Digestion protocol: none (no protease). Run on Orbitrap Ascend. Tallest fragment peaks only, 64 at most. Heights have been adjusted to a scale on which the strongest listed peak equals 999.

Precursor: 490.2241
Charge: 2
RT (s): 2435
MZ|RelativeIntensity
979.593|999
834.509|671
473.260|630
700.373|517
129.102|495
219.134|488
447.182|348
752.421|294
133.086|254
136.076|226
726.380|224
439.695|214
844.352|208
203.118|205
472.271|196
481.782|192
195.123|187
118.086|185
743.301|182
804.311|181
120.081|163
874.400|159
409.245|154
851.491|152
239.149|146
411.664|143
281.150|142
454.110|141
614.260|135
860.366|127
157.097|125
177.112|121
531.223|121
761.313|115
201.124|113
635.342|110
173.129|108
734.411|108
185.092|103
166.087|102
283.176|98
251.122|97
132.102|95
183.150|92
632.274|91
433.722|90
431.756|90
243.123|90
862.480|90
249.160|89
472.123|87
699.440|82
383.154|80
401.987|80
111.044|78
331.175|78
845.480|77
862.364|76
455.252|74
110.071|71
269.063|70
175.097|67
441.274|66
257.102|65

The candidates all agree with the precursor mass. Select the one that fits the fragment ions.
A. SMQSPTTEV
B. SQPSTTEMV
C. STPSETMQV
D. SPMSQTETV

Candidate D, SPMSQTETV. Match counts for b and y ions: 4 for A, 2 for B, 2 for C and 7 for D.

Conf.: very strong, 99%
Identified fragments: 118.086 y1; 157.097 a2; 185.092 b2; 201.124 y2-H2O; 219.134 y2; 531.223 b5; 614.260 b6-H2O; 632.274 b6; 743.301 b7-H2O; 761.313 b7; 844.352 b8-H2O; 862.364 b8; 874.400 y8-H2O